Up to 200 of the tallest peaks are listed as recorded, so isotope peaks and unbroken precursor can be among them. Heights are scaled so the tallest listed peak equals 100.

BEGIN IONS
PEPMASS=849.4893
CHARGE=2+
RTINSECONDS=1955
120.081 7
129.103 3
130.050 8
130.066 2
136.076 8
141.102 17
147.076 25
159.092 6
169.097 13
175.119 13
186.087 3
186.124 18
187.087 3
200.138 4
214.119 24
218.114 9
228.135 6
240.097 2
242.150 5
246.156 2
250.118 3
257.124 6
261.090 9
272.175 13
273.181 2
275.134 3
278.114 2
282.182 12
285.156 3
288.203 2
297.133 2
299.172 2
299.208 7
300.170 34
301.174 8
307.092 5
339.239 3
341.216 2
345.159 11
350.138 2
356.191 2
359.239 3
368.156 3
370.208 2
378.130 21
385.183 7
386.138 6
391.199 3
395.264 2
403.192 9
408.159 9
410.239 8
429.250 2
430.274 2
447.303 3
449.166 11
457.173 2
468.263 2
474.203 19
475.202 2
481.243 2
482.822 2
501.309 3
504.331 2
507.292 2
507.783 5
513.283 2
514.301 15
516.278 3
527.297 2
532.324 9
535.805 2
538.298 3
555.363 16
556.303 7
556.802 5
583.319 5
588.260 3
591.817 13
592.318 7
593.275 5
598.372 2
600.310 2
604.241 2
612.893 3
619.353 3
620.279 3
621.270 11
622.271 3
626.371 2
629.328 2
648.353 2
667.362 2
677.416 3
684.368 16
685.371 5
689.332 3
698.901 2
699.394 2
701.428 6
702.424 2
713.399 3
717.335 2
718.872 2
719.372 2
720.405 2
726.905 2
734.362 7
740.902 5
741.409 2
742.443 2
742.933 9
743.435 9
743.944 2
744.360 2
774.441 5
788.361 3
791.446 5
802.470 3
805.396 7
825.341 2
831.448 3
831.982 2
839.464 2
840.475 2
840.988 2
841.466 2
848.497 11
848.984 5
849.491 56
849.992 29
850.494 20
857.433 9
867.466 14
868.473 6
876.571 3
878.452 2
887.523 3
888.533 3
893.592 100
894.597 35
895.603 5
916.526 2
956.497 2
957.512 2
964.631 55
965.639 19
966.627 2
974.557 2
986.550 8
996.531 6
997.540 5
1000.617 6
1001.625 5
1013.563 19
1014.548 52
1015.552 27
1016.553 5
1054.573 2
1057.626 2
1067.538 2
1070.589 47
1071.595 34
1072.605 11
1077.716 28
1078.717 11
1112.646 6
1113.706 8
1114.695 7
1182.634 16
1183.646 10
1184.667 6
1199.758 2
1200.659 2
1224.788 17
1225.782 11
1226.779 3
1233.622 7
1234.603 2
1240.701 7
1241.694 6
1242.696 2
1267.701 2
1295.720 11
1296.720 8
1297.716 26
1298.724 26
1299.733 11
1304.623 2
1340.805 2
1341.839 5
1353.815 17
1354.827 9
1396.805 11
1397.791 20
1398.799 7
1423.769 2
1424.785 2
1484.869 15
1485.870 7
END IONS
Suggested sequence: NVMEFLAPLKPVAIR (confidence 0.99)
Molecular formula: C79H132N20O19S
Error: -3.4 ppm
Explained intensity: 39%
Protein's organism: Homo sapiens
Precursor neutral mass: 1696.964 Da
Order not fixed by the main ion series: N1-V2, P8-K10, P11-V12
Matched peaks: 120.08 (immonium F), 175.12 (y1), 186.12 (a2), 214.12 (b2), 282.18 (internal-LAP), 288.20 (y2), 339.24 (internal-PLK), 345.16 (b3), 359.24 (y3), 395.26 (internal-LAPL), 408.16 (internal-MEF), 429.25 (internal-FLAP), 447.30 (y8++), 457.17 (b4-NH3), 474.20 (b4), 475.20 (b4 M+1), 482.82 (y9++), 555.36 (y5), 593.28 (a5), 604.24 (b5-NH3), 612.89 (y11++), 621.27 (b5), 622.27 (b5 M+1), 677.42 (y12++), 717.34 (b6-NH3), 734.36 (b6), 742.93 (y13++), 743.44 (y13++ M+1), 788.36 (b7-NH3), 805.40 (b7), 840.99 (parent-NH3++), 849.49 (parent++), 849.99 (parent++ M+1), 850.49 (parent++ M+2), 876.57 (y8-NH3), 893.59 (y8), 894.60 (y8 M+1), 895.60 (y8 M+2), 964.63 (y9), 965.64 (y9 M+1), 1077.72 (y10), 1078.72 (y10 M+1), 1224.79 (y11), 1225.78 (y11 M+1), 1226.78 (y11 M+2), 1353.82 (y12), 1354.83 (y12 M+1), 1484.87 (y13), 1485.87 (y13 M+1)

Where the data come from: In terms of species, the sample is from Homo sapiens. The sample: run type: fraction series; strain: Hep3B; material: cells; health: hepatocellular carcinoma; method: Q Exactive, data-dependent LC-MS/MS; fraction: fraction 21. MS2 fragmentation method: HCD.